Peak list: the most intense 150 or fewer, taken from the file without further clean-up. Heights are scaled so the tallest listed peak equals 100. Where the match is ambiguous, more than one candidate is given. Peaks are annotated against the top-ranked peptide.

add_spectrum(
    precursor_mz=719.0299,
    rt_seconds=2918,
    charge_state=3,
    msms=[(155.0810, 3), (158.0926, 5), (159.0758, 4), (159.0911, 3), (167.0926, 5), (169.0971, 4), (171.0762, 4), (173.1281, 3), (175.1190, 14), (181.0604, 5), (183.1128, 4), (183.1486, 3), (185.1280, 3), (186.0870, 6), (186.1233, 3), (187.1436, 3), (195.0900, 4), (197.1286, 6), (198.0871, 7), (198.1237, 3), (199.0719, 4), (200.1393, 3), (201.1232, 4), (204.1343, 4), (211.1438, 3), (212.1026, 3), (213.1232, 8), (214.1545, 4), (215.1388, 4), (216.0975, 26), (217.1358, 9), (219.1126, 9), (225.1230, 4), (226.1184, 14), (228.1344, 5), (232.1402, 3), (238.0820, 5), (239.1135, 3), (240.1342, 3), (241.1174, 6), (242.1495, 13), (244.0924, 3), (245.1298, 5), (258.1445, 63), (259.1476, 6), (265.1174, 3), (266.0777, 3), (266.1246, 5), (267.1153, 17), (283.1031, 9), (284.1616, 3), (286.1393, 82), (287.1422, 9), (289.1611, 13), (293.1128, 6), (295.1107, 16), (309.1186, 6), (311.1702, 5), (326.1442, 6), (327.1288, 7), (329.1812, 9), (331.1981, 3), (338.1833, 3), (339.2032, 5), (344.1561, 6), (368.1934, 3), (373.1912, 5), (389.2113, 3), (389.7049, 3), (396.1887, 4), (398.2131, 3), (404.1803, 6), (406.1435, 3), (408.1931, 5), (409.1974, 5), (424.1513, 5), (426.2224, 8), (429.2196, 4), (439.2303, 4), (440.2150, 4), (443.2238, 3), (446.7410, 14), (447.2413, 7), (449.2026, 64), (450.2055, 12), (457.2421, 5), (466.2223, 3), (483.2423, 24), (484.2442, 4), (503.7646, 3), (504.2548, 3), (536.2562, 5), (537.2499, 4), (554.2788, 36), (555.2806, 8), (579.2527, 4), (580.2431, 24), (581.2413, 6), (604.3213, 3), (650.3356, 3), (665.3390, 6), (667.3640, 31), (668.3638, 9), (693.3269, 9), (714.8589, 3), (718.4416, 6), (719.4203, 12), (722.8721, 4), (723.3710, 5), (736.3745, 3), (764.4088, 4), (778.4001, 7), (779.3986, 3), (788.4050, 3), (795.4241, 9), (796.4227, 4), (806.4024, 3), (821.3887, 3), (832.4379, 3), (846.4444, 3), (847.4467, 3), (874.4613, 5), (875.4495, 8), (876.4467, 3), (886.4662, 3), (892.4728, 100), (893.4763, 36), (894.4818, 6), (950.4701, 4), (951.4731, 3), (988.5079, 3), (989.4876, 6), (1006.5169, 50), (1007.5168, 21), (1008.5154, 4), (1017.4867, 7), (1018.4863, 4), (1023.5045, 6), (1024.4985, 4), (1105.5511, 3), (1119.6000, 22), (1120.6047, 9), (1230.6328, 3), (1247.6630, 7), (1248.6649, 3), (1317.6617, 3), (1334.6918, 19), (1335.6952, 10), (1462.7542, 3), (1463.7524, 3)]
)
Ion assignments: 158.0926 (y1-NH3); 175.1190 (y1); 185.1280 (int(LA)); 198.0871 (int(QS-H2O)); 198.1237 (int(PQ-CO)); 200.1393 (int(IN-CO)); 212.1026 (int(NP)); 214.1545 (int(LQ-CO)); 216.0975 (int(QS)); 217.1358 (int(ML-CO)); 226.1184 (int(PQ)); 228.1344 (int(IN)); 232.1402 (y2); 242.1495 (int(LQ)); 245.1298 (int(ML)); 258.1445 (a2); 259.1476 (a2 isotope); 265.1174 (int(EY-CO)); 266.1246 (int(AGH)); 267.1153 (int(YM-CO)); 286.1393 (b2); 287.1422 (b2 isotope); 289.1611 (y3); 293.1128 (int(EY)); 295.1107 (int(YM)); 311.1702 (int(LQS-H2O)); 326.1442 (int(QSQ-H2O)); 329.1812 (int(LQS)); 339.2032 (int(PQL)); 344.1561 (int(QSQ)); 373.1912 (int(MLQ)); 389.7049 (y8-NH3²⁺); 398.2131 (y8²⁺); 406.1435 (int(EYM-H2O)); 408.1931 (int(YML)); 424.1513 (int(EYM)); 426.2224 (y4); 443.2238 (int(SQIN)); 446.7410 (y9²⁺); 447.2413 (y9²⁺ isotope); 449.2026 (b3); 450.2055 (b3 isotope); 457.2421 (int(LQSQ)); 483.2423 (y5); 484.2442 (y5 isotope); 503.7646 (y10²⁺); 536.2562 (int(YMLQ)); 537.2499 (y6-NH3); 554.2788 (y6); 555.2806 (y6 isotope); 580.2431 (b4); 581.2413 (b4 isotope); 604.3213 (int(PQLAGH)); 650.3356 (y7-NH3); 667.3640 (y7); 668.3638 (y7 isotope); 693.3269 (b5); 722.8721 (y14-H2O²⁺); 723.3710 (y14-NH3²⁺); 778.4001 (y8-NH3); 779.3986 (y8-NH3 isotope); 795.4241 (y8); 796.4227 (y8 isotope); 821.3887 (b6); 875.4495 (y9-NH3); 876.4467 (y9-NH3 isotope); 892.4728 (y9); 893.4763 (y9 isotope); 894.4818 (y9 2nd isotope); 989.4876 (y10-NH3); 1006.5169 (y10); 1007.5168 (y10 isotope); 1008.5154 (y10 2nd isotope); 1119.6000 (y11); 1120.6047 (y11 isotope); 1230.6328 (y12-NH3); 1247.6630 (y12); 1248.6649 (y12 isotope); 1317.6617 (y13-NH3); 1334.6918 (y13); 1335.6952 (y13 isotope); 1462.7542 (y14); 1463.7524 (y14 isotope)
Likeliest peptide: (+57.02)-VEYMLQSQINPQLAGHGGR
ID confidence: 0.75
Neutral mass: 2154.068 Da

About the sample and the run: Organism of origin: Escherichia coli. The digest was prepared with trypsin. The spectra come from Q Exactive, and fragmentation was by HCD.